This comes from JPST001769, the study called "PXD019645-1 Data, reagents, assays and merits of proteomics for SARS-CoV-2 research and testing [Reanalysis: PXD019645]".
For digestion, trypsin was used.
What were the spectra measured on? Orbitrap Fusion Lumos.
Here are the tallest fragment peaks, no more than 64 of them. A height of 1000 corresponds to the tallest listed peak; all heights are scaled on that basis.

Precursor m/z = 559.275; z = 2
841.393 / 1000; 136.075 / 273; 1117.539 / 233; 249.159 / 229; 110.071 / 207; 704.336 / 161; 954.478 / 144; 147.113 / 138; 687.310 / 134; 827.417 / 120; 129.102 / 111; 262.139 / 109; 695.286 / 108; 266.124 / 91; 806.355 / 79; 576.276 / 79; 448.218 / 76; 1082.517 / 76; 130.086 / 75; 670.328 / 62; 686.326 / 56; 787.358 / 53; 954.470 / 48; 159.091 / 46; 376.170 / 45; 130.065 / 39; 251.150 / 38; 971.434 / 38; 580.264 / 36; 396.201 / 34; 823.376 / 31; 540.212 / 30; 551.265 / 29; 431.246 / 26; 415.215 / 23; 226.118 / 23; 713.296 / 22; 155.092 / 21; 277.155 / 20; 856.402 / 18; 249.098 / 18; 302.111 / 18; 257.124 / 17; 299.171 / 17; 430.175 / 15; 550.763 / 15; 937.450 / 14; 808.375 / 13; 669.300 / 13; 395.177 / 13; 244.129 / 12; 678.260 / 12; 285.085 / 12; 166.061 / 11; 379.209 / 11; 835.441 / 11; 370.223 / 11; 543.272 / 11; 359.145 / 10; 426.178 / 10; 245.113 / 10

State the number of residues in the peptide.
The peptide is 8 residues long.

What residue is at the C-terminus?
That is lysine (K).

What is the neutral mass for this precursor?
It is 1116.535 Da, since (m/z − 1.00728) × 2 gives that value.

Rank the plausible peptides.
YLHQQWDK
Reliability: confident, 99%

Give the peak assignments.
147.113: y1
262.139: y2
448.218: y3
576.276: y4
704.336: y5
841.393: y6
954.478: y7
277.155: b2
670.328: b5
856.402: b6
971.434: b7
129.102: y1-H2O
130.086: y1-NH3
244.129: y2-H2O
245.113: y2-NH3
686.326: y5-H2O
687.310: y5-NH3
823.376: y6-H2O
937.450: y7-NH3
396.201: b3-H2O
249.159: a2
550.763: precursor-NH3^2
1117.539: precursor
251.150: int LH
257.124: int QQ
266.124: int HQ
302.111: int WD
379.209: int LHQ
430.175: int QWD
580.264: int HQQW
110.071: H immonium
136.075: Y immonium
159.091: W immonium